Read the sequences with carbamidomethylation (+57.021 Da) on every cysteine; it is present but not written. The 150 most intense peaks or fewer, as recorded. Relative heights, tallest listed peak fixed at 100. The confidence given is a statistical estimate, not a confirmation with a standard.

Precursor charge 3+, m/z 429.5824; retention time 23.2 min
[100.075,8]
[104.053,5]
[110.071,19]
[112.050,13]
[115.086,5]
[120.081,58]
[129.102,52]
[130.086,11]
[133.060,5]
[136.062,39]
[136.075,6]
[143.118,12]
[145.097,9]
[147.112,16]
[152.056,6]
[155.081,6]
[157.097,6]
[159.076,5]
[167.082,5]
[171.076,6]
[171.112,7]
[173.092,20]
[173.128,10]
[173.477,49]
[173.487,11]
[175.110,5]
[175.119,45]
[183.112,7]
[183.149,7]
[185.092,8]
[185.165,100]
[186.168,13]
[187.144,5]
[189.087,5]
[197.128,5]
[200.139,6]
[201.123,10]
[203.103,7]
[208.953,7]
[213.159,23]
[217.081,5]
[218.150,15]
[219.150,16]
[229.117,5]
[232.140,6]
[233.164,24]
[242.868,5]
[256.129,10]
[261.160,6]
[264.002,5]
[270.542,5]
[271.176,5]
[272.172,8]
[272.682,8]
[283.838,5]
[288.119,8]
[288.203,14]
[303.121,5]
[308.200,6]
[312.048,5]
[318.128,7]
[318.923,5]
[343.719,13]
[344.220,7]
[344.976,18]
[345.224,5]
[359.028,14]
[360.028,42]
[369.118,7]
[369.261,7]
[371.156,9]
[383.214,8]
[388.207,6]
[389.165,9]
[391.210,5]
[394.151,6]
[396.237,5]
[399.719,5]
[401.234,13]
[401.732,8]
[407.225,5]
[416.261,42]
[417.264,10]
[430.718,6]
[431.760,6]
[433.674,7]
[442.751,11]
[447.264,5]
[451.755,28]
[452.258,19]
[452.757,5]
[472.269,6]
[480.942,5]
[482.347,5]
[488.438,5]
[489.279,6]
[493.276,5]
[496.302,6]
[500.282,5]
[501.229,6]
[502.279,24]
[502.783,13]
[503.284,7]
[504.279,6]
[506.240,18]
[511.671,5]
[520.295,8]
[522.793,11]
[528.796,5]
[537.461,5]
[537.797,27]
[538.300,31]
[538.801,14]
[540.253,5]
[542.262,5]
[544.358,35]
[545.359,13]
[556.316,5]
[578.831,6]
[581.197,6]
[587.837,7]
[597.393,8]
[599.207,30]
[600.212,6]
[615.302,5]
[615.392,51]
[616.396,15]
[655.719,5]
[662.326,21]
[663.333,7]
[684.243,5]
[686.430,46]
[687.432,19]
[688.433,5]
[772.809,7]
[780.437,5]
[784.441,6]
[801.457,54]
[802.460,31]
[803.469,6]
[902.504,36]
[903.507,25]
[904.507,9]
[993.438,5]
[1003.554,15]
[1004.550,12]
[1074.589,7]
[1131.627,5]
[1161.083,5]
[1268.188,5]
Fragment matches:
m/z 143.118: VA-CO internal
m/z 145.097: AT-CO internal
m/z 155.081: AT-H2O internal
m/z 171.112: VA internal
m/z 173.092: AT internal
m/z 175.119: y1
m/z 185.092: TT-H2O internal
m/z 185.165: a2
m/z 186.168: a2 iso1
m/z 189.087: TD-CO internal
m/z 200.139: AK internal
m/z 203.103: TT internal
m/z 213.159: b2
m/z 217.081: TD internal
m/z 271.176: y2-NH3
m/z 272.682: y5++
m/z 288.119: TDA internal
m/z 288.203: y2
m/z 308.200: y6++
m/z 318.128: TTD internal
m/z 343.719: y7++
m/z 344.220: y7++ iso1
m/z 389.165: ATTD internal
m/z 401.234: y8++
m/z 401.732: y8++ iso1
m/z 416.261: y4
m/z 417.264: y4 iso1
m/z 442.751: y9-H2O++
m/z 451.755: y9++
m/z 452.258: y9++ iso1
m/z 452.757: y9++ iso2
m/z 493.276: y10-H2O++
m/z 500.282: b11++
m/z 502.279: y10++
m/z 502.783: y10++ iso1
m/z 503.284: y10++ iso2
m/z 528.796: y11-H2O++
m/z 537.797: y11++
m/z 538.300: y11++ iso1
m/z 538.801: y11++ iso2
m/z 544.358: y5
m/z 545.359: y5 iso1
m/z 615.392: y6
m/z 616.396: y6 iso1
m/z 686.430: y7
m/z 687.432: y7 iso1
m/z 688.433: y7 iso2
m/z 801.457: y8
m/z 802.460: y8 iso1
m/z 803.469: y8 iso2
m/z 902.504: y9
m/z 903.507: y9 iso1
m/z 904.507: y9 iso2
m/z 1003.554: y10
m/z 1004.550: y10 iso1
m/z 1074.589: y11
Rank 1: IVATTDAAKGALR (90%)
Modifications: none; From protein: Glucose-6-phosphate isomerase (pgi, T0CJK8); Location: 173-185; Observed mass: 1285.725 Da; Residues whose order the peaks leave open: I1-V2, G10-A11

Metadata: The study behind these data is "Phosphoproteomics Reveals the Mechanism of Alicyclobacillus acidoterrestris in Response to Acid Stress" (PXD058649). The biological source of the sample is Alicyclobacillus acidoterrestris. Recorded for this sample: material: cells; medium: AAM medium. The digesting enzyme was trypsin. Instrument = Q Exactive HF; fragmentation = HCD.